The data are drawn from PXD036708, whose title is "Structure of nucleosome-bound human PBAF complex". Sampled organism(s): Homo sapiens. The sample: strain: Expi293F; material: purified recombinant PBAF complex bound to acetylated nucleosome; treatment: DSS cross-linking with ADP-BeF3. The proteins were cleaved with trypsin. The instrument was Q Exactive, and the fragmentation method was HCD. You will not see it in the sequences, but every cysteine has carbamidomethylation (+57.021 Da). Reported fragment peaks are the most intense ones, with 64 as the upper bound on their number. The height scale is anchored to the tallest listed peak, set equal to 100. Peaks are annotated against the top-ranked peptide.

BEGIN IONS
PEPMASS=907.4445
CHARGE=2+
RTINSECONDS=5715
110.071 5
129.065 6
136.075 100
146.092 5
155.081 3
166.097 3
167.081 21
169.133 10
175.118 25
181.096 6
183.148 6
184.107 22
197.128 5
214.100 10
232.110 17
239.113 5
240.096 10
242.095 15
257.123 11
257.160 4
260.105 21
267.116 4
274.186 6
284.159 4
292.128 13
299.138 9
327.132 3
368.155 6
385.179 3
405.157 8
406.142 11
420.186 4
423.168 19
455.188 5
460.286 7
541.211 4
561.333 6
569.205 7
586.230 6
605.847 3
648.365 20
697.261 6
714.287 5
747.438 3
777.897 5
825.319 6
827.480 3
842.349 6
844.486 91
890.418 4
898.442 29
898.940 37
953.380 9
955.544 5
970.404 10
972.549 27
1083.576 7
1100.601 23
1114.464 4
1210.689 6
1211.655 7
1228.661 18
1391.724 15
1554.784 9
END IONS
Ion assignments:
- 175.118: y1 +R
- 274.186: y2 +V
- 460.286: y4 +SV
- 561.333: y5 +T
- 648.365: y6 +S
- 747.438: y7 +V
- 844.486: y8 +P
- 972.549: y9 +Q
- 1100.601: y10 +Q
- 1228.661: y11 +Q
- 1391.724: y12 +Y
- 1554.784: y13 +Y
- 777.897: y13²⁺
- 260.105: b2 +QM
- 423.168: b3 +Y
- 586.230: b4 +Y
- 714.287: b5 +Q
- 842.349: b6 +Q
- 970.404: b7 +Q
- 257.160: y2-NH3
- 1083.576: y10-NH3
- 242.095: b2-H2O
- 405.157: b3-H2O
- 406.142: b3-NH3
- 569.205: b4-NH3
- 697.261: b5-NH3
- 825.319: b6-NH3
- 953.380: b7-NH3
- 232.110: a2
- 898.442: prec-H2O²⁺
- 898.940: prec-NH3²⁺
- 169.133: internal PV-CO
- 197.128: internal PV
- 257.123: internal QQ
- 284.159: internal PVS
- 292.128: internal YQ
- 299.138: internal YY-CO
- 327.132: internal YY
- 385.179: internal QQQ
- 420.186: internal YQQ
- 455.188: internal YYQ
- 136.075: immonium Y
Match: QMYYQQQPVSTSVVR
Certainty: 0.99
Other possibilities: n/a
Chemical formula: C79H124N22O25S | Mass error: -4.6 ppm | Cleavages seen: 12 of 14 | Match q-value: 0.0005 | Protein match: AT-rich interactive domain-containing protein 2 (ARID2, Q68CP9) | Position in protein: 609-623 | Taxon: Homo sapiens | Cleavage: one end was not made by the enzyme | Residues the ladder does not order: Q1-M2, S12-V13